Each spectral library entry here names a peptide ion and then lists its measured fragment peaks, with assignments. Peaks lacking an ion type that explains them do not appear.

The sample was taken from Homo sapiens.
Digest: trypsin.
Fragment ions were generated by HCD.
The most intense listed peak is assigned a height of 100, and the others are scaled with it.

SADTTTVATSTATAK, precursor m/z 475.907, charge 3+
(129.102 : 10) (y1-H2O)
(130.085 : 6) (y1-NH3)
(131.081 : 94) (a2)
(145.097 : 6) (int(AT-CO))
(147.113 : 11) (y1)
(159.076 : 62) (b2)
(161.091 : 6) (int(TS-CO))
(171.076 : 6) (int(TS-H2O))
(173.092 : 9) (int(AT))
(189.087 : 10) (int(TS))
(217.081 : 14) (int(DT))
(218.149 : 9) (y2)
(274.104 : 11) (b3)
(319.196 : 27) (y3)
(357.140 : 11) (b4-H2O)
(375.150 : 12) (b4)
(390.234 : 10) (y4)
(491.282 : 32) (y5)
(559.234 : 28) (b6-H2O)
(578.316 : 90) (y6)
(658.296 : 8) (b7-H2O)
(676.305 : 8) (b7)
(679.363 : 100) (y7)
(732.391 : 68) (y8-H2O)
(750.396 : 98) (y8)
(831.452 : 39) (y9-H2O)
(849.468 : 11) (y9)
(932.500 : 23) (y10-H2O)
Match confidence: 99%

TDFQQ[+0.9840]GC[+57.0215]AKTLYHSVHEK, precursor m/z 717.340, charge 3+
(110.071 : 14) (H immonium)
(120.081 : 100) (F immonium)
(129.102 : 17) (y1-H2O)
(136.076 : 8) (Y immonium)
(147.113 : 7) (y1)
(187.107 : 29) (int(SV))
(189.087 : 18) (a2)
(217.082 : 56) (b2)
(258.145 : 19) (y2-H2O)
(276.132 : 38) (int(FQ))
(346.139 : 7) (b3-H2O)
(364.150 : 20) (b3)
(413.213 : 20) (y3)
(492.209 : 7) (b4)
(599.315 : 20) (y5)
(645.308 : 7) (y16³⁺)
(736.372 : 33) (y6)
(756.861 : 16) (y13-NH3²⁺)
(820.896 : 18) (y14-H2O²⁺)
(821.389 : 72) (y14-NH3²⁺)
(829.900 : 22) (y14²⁺)
(884.926 : 20) (y15-H2O²⁺)
(885.416 : 45) (y15-NH3²⁺)
(899.434 : 32) (y7)
(967.466 : 22) (y16²⁺)
(1012.514 : 17) (y8)
(1113.568 : 28) (y9)
Match confidence: 90%
Other contenders: TDFQQGC[+57.0215]AKTLYHSVHEK selected as M+1 - 5%

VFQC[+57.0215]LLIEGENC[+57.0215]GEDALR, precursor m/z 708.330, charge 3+
(101.072 : 24) (Q immonium)
(102.056 : 36) (E immonium)
(120.081 : 100) (F immonium)
(133.043 : 12) (C(cam) immonium)
(158.093 : 12) (y1-NH3)
(175.119 : 63) (y1)
(219.150 : 16) (a2)
(288.203 : 24) (y2)
(359.241 : 35) (y3)
(387.206 : 18) (int(C[+57.0215]LL))
(402.181 : 9) (int(QC[+57.0215]L))
(474.269 : 23) (y4)
(603.302 : 17) (y5)
(648.318 : 11) (b5)
(660.332 : 59) (y6)
(761.405 : 12) (b6)
(820.358 : 24) (y7)
(917.367 : 12) (y8-NH3)
(934.405 : 23) (y8)
(1120.469 : 19) (y10)
Match confidence: 90%

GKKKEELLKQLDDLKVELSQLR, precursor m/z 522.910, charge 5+
(60.045 : 8) (S immonium)
(72.081 : 36) (V immonium)
(84.044 : 18) (E-H2O immonium)
(84.081 : 37) (K-NH3 immonium)
(86.096 : 100) (L/I immonium)
(101.071 : 15) (Q immonium)
(102.055 : 8) (E immonium)
(175.118 : 13) (y1)
(186.122 : 7) (b2)
(201.122 : 7) (int(LS))
(229.117 : 8) (int(LD))
(242.185 : 6) (int(LK))
(252.150 : 5) (y4²⁺)
(288.201 : 19) (y2)
(394.908 : 6) (b10³⁺)
(399.233 : 6) (y3-NH3)
(407.242 : 6) (b7²⁺)
(416.259 : 20) (y3)
(463.785 : 9) (b8²⁺)
(470.946 : 5) (b12³⁺)
(485.279 : 6) (y4-H2O)
(486.266 : 6) (y4-NH3)
(486.796 : 6) (y8²⁺)
(503.291 : 38) (y4)
(509.288 : 8) (b13³⁺)
(519.304 : 15) (precursor-H2O⁵⁺)
(519.504 : 26) (precursor-NH3⁵⁺)
(519.703 : 34) (precursor-NH3⁵⁺ M+1)
(519.903 : 18) (precursor-NH3⁵⁺ M+2)
(520.103 : 7) (precursor-NH3⁵⁺ M+3)
(527.828 : 10) (b9²⁺)
(543.333 : 8) (y9²⁺)
(591.862 : 8) (b10²⁺)
(600.844 : 7) (y10²⁺)
(616.374 : 17) (y5)
(658.363 : 11) (y11²⁺)
(714.902 : 7) (y12²⁺)
(745.414 : 10) (y6)
(763.429 : 6) (b13²⁺)
(819.970 : 8) (b14²⁺)
(844.483 : 7) (y7)
Match confidence: 99%

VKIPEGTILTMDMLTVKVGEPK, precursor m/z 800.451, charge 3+
(129.103 : 67) (y1-H2O)
(199.108 : 5) (int(PE-CO))
(226.155 : 5) (y2-H2O)
(227.103 : 8) (int(PE))
(228.171 : 70) (b2)
(244.166 : 34) (y2)
(284.125 : 7) (int(PEG))
(313.261 : 3) (a3)
(323.245 : 18) (b3-H2O)
(324.228 : 3) (b3-NH3)
(341.256 : 68) (b3)
(355.198 : 4) (y3-H2O)
(385.172 : 12) (int(PEGT))
(414.236 : 6) (int(KVGE))
(430.231 : 10) (y4)
(498.257 : 11) (int(PEGTI))
(529.300 : 10) (y5)
(611.342 : 13) (int(PEGTIL))
(649.860 : 3) (b12²⁺)
(657.396 : 13) (y6)
(687.034 : 9) (y19³⁺)
(687.367 : 16) (y19³⁺ M+1)
(724.727 : 6) (y20³⁺)
(756.465 : 8) (y7)
(781.422 : 4) (y14²⁺)
(857.512 : 19) (y8)
(908.479 : 3) (y17-NH3²⁺)
(916.999 : 9) (y17²⁺)
(970.595 : 10) (y9)
(981.524 : 5) (y18²⁺)
(1021.042 : 8) (y19-H2O²⁺)
(1021.542 : 13) (y19-NH3²⁺)
(1030.049 : 100) (y19²⁺)
(1078.597 : 3) (b20²⁺)
(1086.590 : 17) (y20²⁺)
(1101.639 : 8) (y10)
(1216.666 : 11) (y11)
(1347.706 : 9) (y12)
(1448.754 : 17) (y13)
(1561.839 : 13) (y14)
Match confidence: 99%

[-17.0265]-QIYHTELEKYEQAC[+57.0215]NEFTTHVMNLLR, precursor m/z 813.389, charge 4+
(120.080 : 17) (F immonium)
(136.076 : 70) (Y immonium)
(175.119 : 28) (y1)
(239.113 : 16) (int(HT))
(243.135 : 7) (int(EL))
(244.093 : 8) (int(NE))
(265.118 : 10) (int(YE-CO))
(273.135 : 8) (int(YH-CO))
(275.081 : 11) (int(C[+57.0215]N))
(293.114 : 9) (int(YE))
(301.130 : 10) (int(YH))
(404.122 : 9) (int(C[+57.0215]NE))
(441.752 : 35) (y7²⁺)
(492.277 : 16) (y8²⁺)
(497.250 : 28) (a4)
(515.330 : 19) (y4)
(525.245 : 36) (b4)
(616.333 : 7) (y10²⁺)
(626.290 : 23) (b5)
(644.811 : 10) (b10²⁺)
(645.314 : 10) (b10²⁺ M+1)
(646.370 : 100) (y5)
(709.330 : 11) (b11²⁺)
(737.323 : 14) (b6-H2O)
(745.438 : 87) (y6)
(752.026 : 10) (y18³⁺)
(755.334 : 32) (b6)
(808.883 : 11) (b13²⁺)
(809.381 : 30) (y13-NH3²⁺)
(817.894 : 24) (y13²⁺)
(850.408 : 9) (b7-H2O)
(853.409 : 37) (y14²⁺)
(868.420 : 28) (b7)
(882.498 : 52) (y7)
(908.933 : 21) (y15-NH3²⁺)
(917.440 : 16) (y15²⁺)
(973.449 : 9) (y16-NH3²⁺)
(979.451 : 11) (b8-H2O)
(981.961 : 10) (y16²⁺)
(982.461 : 17) (y16²⁺ M+1)
(983.546 : 41) (y8)
(997.461 : 57) (b8)
(1084.590 : 34) (y9)
(1125.557 : 11) (b9)
(1176.509 : 10) (b19-NH3²⁺)
(1231.664 : 20) (y10)
(1360.697 : 9) (y11)
Match confidence: 99%